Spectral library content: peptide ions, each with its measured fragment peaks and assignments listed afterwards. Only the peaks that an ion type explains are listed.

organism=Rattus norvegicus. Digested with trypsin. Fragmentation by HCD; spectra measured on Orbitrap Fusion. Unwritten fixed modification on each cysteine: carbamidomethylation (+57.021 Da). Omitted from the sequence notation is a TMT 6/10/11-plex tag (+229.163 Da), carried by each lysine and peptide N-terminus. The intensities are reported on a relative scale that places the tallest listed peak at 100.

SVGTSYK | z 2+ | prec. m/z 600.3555
230.170 100 whole tag
289.207 14 a1
317.202 38 b1
376.276 31 y1
388.276 16 a2
416.271 16 b2
473.293 13 b3
539.339 16 y2
546.345 8 a4
574.340 14 b4
591.350 7 precursor-18(2+)
626.372 18 y3
633.377 8 a5
643.363 6 b5-18
661.372 15 b5
727.420 9 y4
784.441 29 y5
796.441 7 a6
824.436 6 b6
883.509 15 y6
Confidence: confident, 99%

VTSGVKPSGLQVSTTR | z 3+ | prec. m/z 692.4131
158.092 7 y1-17
175.119 27 y1
230.170 100 whole tag
259.140 6 y2-17
301.244 21 a1
329.239 24 b1
430.287 12 b2
464.247 6 y4
483.257 8 int. PSGLQ
515.837 40 b6(2+)
517.319 10 b3
563.315 5 y5
574.340 16 b4
607.880 6 b8(2+)
636.391 17 b9(2+)
645.414 10 a5
673.409 14 b5
686.743 5 precursor-17(3+)
701.914 8 y11(2+)
756.962 23 b11(2+)
823.475 8 y14(2+)
861.480 6 y8
874.000 17 y15(2+)
1045.564 46 y10
Confidence: confident, 99%

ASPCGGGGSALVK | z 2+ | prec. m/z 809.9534
230.095 6 int. PC-28
230.170 100 whole tag
258.090 9 int. PC
273.212 34 a1
301.207 53 b1
360.245 31 a2
376.276 53 y1
388.240 46 b2
475.344 27 y2
588.429 18 y3
617.328 11 a4
645.323 9 b4
659.466 9 y4
702.344 7 b5
746.498 6 y5
759.366 6 b6
803.519 7 y6
860.541 7 y7
873.409 8 b8
917.562 7 y8
932.446 7 a9
960.441 20 b9
974.583 15 y9
1003.483 11 a10
1031.478 26 b10
1116.569 6 a11
1134.614 8 y10
1144.562 18 b11
1231.667 19 y11
1243.630 8 b12
1318.699 8 y12
Confidence: confident, 99%

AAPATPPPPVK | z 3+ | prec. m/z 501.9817
167.118 7 int. PP-28
195.113 7 int. PP
230.170 43 whole tag
273.212 12 a1
286.702 30 y3(2+)
301.207 35 b1
335.229 77 y4(2+)
344.250 17 a2
372.245 98 b2
376.276 50 y1
383.755 25 y5(2+)
432.281 6 y6(2+)
469.297 11 b3
475.344 22 y2
512.339 19 a4
540.335 59 b4
572.397 100 y3
613.387 22 a5
623.372 56 b5-18
641.382 50 b5
669.450 92 y4
766.502 18 y5
Confidence: confident, 99%

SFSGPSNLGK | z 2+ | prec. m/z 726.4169
230.170 100 whole tag
317.203 14 b1
376.277 14 y1
433.298 17 y2
464.270 14 b2
523.309 7 a3
546.384 8 y3
551.304 15 b3
608.326 10 b4
844.509 11 y6
901.531 19 y7
906.458 12 b7
988.563 11 y8
Confidence: confident, 99%

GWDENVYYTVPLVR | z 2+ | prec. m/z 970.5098
136.076 65 Y immonium
158.092 16 y1-17
159.092 21 W immonium
175.119 73 y1
183.149 48 int. PL-28
211.144 45 int. PL
230.170 80 whole tag
257.161 30 y2-17
259.197 18 a1
274.188 11 y2
287.192 52 b1
299.139 15 int. YY-28
310.213 19 int. VPL
327.134 9 int. YY
359.120 12 int. DEN
445.277 29 a2
467.298 39 y4-17
473.272 18 b2
484.325 51 y4
583.393 12 y5
588.299 91 b3
689.346 13 a4
717.342 36 b4
803.389 23 a5
831.384 100 b5
902.458 31 a6
930.453 57 b6
1010.567 10 y8
1093.516 27 b7
1094.518 29 b7 M+1
1352.720 9 y11
Confidence: confident, 99%